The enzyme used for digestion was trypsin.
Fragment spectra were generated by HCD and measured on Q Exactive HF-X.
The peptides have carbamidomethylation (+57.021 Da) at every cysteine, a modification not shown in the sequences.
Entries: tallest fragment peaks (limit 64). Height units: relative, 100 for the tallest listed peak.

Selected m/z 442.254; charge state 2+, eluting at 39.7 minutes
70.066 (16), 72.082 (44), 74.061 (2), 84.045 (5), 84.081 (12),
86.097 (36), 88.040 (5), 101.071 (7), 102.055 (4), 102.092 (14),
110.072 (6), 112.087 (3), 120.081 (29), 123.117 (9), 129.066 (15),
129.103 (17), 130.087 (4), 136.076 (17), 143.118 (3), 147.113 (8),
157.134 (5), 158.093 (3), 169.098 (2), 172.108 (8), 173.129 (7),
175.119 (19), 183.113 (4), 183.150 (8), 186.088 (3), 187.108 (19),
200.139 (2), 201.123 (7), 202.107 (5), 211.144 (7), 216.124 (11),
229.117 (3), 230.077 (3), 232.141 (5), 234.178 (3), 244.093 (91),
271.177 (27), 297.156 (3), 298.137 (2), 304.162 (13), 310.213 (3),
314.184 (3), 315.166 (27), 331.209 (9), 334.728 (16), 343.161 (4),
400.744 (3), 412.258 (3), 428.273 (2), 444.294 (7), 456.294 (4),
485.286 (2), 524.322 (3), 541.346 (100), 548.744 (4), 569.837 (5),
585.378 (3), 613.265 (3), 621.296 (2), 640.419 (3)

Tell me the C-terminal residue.
R, arginine.

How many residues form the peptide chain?
9 residues in total.

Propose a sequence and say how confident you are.
AGDVPIVGR - 99%

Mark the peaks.
70.07,immonium P
72.08,immonium V
86.10,immonium L/I
88.04,immonium D
101.07,a2
112.09,immonium R-NH3
129.07,b2
158.09,y1-NH3
175.12,y1
183.15,internal PI-CO
211.14,internal PI
232.14,y2
244.09,b3
271.18,y5²⁺
310.21,internal VPI
314.18,y3-NH3
315.17,a4
331.21,y3
343.16,b4
444.29,y4
524.32,y5-NH3
541.35,y5
640.42,y6

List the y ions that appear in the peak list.
y1, y2, y3, y4, y5 and y6.

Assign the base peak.
The peak at m/z 541.346 is the ion y5, which here means the last 5 residues (PIVGR), charge 1+.

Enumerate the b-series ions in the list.
b2, b3 and b4.